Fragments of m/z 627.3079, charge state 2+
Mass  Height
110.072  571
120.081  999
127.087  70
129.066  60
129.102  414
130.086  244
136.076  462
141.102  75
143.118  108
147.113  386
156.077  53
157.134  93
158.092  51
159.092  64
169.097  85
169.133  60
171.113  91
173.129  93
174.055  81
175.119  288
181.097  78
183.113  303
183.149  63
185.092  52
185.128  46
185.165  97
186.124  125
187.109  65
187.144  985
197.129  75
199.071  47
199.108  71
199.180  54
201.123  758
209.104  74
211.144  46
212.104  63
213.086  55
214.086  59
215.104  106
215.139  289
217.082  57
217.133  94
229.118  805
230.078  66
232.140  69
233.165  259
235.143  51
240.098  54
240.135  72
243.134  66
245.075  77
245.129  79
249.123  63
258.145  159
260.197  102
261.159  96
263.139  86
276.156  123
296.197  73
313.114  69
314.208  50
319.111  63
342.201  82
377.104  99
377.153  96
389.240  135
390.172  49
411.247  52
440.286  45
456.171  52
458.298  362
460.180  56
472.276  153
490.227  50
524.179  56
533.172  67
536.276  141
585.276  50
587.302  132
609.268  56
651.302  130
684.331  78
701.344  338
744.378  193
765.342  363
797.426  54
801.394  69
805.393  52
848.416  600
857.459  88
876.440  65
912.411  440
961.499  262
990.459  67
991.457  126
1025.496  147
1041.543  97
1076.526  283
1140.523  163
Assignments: 120.08 is Imm-F, 129.10 is y1-H2O, 130.09 is y1-NH3, 147.11 is y1, 201.12 is a2, 229.12 is b2, 258.15 is y2-H2O, 276.16 is y2, 314.21 is a3, 342.20 is b3, 389.24 is y3, 390.17 is internal-M(+15.99)LE, 472.28 is y4-CH4SO, 490.23 is internal-DIFN, 524.18 is internal-FNDM(+15.99), 536.28 is y4, 587.30 is y5-CH4SO, 651.30 is y5, 701.34 is y6-CH4SO, 765.34 is y6, 848.42 is y7-CH4SO, 912.41 is y7, 961.50 is y8-CH4SO, 1025.50 is y8, 1076.53 is y9-CH4SO, 1140.52 is y9
Peptide: IDIFNDM(+15.99)LEK
ID confidence: 99%
PTMs: oxidation on M7 | Elemental formula: C55H88N12O19S | Monoisotopic mass: 1252.6009 Da | Mass error: +0.2 ppm | Bonds covered: 9 of 9 | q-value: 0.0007 | Residues the ladder does not order: none

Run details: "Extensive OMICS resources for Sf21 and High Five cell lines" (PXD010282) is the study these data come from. Species listed for the study: Spodoptera frugiperda and Trichoplusia ni. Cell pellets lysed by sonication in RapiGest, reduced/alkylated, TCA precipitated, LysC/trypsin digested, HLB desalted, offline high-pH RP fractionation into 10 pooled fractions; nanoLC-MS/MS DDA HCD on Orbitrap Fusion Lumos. Recorded for this sample: strain: Sf21; material: cells; extract: tryptic peptides, high pH reversed-phase prefractionated; method: MaxQuant Andromeda peak list, HCD FTMS. Digestion protease: trypsin. The peak lists were processed by MaxQuant, which moves fragments of known charge to their 1+ m/z.